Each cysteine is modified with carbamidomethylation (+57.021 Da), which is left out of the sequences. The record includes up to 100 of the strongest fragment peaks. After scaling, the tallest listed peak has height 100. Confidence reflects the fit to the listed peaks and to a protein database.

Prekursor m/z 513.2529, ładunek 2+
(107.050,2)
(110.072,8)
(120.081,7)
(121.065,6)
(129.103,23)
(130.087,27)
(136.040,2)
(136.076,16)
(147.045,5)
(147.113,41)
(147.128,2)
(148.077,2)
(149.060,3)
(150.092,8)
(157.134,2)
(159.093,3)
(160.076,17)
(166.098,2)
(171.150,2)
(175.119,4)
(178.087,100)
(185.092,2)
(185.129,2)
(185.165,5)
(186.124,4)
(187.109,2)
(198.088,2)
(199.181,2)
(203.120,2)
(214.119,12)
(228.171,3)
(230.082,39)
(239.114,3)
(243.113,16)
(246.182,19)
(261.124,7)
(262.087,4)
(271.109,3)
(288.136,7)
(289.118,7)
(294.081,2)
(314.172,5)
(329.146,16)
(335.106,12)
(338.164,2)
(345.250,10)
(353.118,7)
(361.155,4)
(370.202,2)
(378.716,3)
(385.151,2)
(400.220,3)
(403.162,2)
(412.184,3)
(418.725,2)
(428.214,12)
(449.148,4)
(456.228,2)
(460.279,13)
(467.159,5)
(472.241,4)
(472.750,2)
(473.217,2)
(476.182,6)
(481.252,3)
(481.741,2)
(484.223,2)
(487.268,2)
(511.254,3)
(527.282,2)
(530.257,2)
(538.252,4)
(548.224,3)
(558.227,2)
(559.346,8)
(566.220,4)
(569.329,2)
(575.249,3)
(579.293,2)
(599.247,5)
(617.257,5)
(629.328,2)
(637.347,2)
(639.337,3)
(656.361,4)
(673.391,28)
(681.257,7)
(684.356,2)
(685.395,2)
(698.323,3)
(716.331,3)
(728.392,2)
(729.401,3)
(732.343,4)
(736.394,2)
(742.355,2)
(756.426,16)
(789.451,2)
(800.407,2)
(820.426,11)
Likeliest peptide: [Acetyl]-YM[Oxidation]NVDVVK
Certainty: 90%
Modifications: acetylation on the N-terminus and oxidation on M2; Molecular formula: C45H72N10O15S; Theoretical neutral mass: 1024.4899 Da; Mass error: +1.3 ppm; Matched intensity: 63%; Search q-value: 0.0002; Neutral mass: 1024.491 Da
Matched peaks:
y1	147.11
y2	246.18
y3	345.25
y4	460.28
y5	559.35
y6	673.39
y7	820.43
b2	353.12
b3	467.16
b5	681.26
y1-H2O	129.10
y1-NH3	130.09
y2-H2O	228.17
y6-NH3	656.36
y7-CH4SO	756.43
b2-CH4SO	289.12
b2-H2O	335.11
b3-CH4SO	403.16
b3-H2O	449.15
b4-H2O	548.22
b5-CH4SO	617.26
b6-CH4SO	716.33
a1	178.09
p-CH4SO++	481.25
NV-CO internal	186.12
NV internal	214.12
M[Oxidation]N internal	262.09
VDV internal	314.17
NVD internal	329.15
M[Oxidation]NV internal	361.16
NVDV internal	428.21
M[Oxidation]NVD internal	476.18
Imm-Y	136.08

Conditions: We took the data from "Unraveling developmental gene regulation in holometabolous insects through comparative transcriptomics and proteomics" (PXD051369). Source species: Bombyx mori. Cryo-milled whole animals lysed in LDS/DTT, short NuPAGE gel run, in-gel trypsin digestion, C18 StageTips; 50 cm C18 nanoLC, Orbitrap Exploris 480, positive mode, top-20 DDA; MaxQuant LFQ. The sample: material: whole animal; time: pupa, day 3 post-pupation; stage: pupa. Proteins were proteolysed with trypsin. Acquisition: HCD on Orbitrap Exploris 480.